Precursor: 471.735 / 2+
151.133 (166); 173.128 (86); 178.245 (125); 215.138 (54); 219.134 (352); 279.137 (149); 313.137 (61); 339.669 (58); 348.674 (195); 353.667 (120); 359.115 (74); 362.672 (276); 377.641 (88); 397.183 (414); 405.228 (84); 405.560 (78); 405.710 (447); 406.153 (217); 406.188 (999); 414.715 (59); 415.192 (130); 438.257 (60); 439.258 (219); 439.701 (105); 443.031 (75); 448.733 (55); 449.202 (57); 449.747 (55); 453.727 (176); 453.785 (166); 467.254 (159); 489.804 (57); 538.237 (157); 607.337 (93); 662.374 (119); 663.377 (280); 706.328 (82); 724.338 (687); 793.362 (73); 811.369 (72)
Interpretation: HREDSVSL
Assignment confidence: good, 95%
Share of listed intensity explained: 47%
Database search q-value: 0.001
Precursor neutral mass: 941.455 Da
Peaks accounted for: y2 (219.134), b5^2 (313.137), b6-H2O^2 (353.667), b6^2 (362.672), b7-H2O^2 (397.183), b7^2 (406.188), b4 (538.237), b6-H2O (706.328), b6 (724.338), b7-H2O (793.362), b7 (811.369)

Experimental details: The origin of the sample is Homo sapiens. Sample details: material: CD34-enriched hematopoietic progenitor cells from mobilized blood; clinical group: benign (no hematological malignancy); extract: HLA class I peptides (W6/32 immunoaffinity); method: nano-LC-MS/MS, Orbitrap Fusion Lumos, CID, positive. Digestion protocol: none (no protease). The peptide ions were fragmented by CID.